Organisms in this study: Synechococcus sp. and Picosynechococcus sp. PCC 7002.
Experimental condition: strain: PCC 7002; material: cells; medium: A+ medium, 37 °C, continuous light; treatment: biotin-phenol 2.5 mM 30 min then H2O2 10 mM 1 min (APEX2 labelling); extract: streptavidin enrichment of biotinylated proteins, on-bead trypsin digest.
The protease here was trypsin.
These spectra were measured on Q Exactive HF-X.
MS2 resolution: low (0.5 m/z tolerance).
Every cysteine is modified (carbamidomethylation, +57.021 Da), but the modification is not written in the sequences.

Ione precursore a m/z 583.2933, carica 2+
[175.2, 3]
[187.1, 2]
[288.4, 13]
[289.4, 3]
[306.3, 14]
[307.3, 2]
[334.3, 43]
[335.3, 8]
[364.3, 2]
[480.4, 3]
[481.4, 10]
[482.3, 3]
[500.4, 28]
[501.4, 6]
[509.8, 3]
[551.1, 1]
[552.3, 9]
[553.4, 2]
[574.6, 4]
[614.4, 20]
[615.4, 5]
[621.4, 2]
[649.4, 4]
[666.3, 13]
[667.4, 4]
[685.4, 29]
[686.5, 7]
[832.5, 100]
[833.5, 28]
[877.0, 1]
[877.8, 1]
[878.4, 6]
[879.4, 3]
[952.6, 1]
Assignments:
| m/z | ion |
|---|---|
| 175.2 | y1 |
| 288.4 | y2 |
| 500.4 | y4 |
| 614.4 | y5 |
| 685.4 | y6 |
| 832.5 | y7 |
| 509.8 | y8++ |
| 334.3 | b2 |
| 481.4 | b3 |
| 552.3 | b4 |
| 666.3 | b5 |
| 878.4 | b7 |
| 649.4 | b5-NH3 |
| 306.3 | a2 |
| 501.4 | y4 isotope |
| 553.4 | b4 isotope |
| 615.4 | y5 isotope |
| 686.5 | y6 isotope |
| 833.5 | y7 isotope |
| 879.4 | b7 isotope |
Candidate peptides:
1) FWFANPDLR (prob. 99%)
Modifications: none
Elemental formula: C57H76N14O13
Error: +0.4 ppm
Matched intensity: 90%
Cleavages seen: 7 of 8
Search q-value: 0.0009
From protein: Phycocyanobilin lyase subunit CpcS (cpcS, A8HTM2)
Residues: 145-153
Measured neutral mass: 1164.572 Da